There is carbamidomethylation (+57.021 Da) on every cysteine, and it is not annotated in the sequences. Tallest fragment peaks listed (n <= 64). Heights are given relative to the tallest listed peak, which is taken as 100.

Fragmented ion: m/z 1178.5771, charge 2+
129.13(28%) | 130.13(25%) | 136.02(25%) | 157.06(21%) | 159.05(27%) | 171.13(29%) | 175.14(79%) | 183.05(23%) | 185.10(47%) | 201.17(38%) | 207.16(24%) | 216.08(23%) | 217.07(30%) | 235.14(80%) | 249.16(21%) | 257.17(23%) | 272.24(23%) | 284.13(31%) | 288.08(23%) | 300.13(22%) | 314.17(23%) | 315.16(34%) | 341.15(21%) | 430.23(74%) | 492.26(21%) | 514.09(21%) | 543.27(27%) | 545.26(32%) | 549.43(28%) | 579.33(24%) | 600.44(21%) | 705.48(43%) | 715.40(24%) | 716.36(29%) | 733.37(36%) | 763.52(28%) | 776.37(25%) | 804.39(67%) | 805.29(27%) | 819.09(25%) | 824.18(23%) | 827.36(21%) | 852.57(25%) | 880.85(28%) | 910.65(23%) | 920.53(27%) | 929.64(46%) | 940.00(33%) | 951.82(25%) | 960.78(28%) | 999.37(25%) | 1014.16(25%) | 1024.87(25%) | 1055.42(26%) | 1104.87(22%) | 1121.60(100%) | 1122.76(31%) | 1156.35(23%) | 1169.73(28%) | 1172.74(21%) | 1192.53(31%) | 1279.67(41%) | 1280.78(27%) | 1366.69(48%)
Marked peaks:
1121.60  y10
175.14  y1
430.23  y4
804.39  b8
1366.69  y13
185.10  b2
929.64  y17++
1279.67  y12
733.37  b7
545.26  y5
1192.53  y11
1122.76  y10 13C
716.36  b7-NH3
1169.73  precursor-H2O++
880.85  y16++
763.52  y7
159.05  immonium W
1280.78  y12 13C
805.29  b8 13C
776.37  a8
579.33  b6-NH3
715.40  b7-H2O
300.13  y3-NH3
157.06  a2 or y1-H2O
Putative peptide: ALAENPHAWSSAPNFAFDLAAR (0.99)
Formula: C107H154N30O31
Share of listed intensity explained: 46%
Backbone bonds with an ion: 13 of 21
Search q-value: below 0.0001
Protein: Acyl-CoA synthase (fadD28, Q2M5K3)
Species: Mycolicibacterium smegmatis
Precursor neutral mass: 2355.140 Da

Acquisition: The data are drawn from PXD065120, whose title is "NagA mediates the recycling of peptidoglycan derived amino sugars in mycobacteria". Sample origin: Mycolicibacterium smegmatis. Sample details: material: whole cells; medium: Middlebrook 7H9; time: mid-exponential phase (OD600 0.8); genotype: wild type. Protease used: trypsin. Data were collected on Orbitrap Fusion. Fragment masses are of low resolution, good to about 0.5 m/z.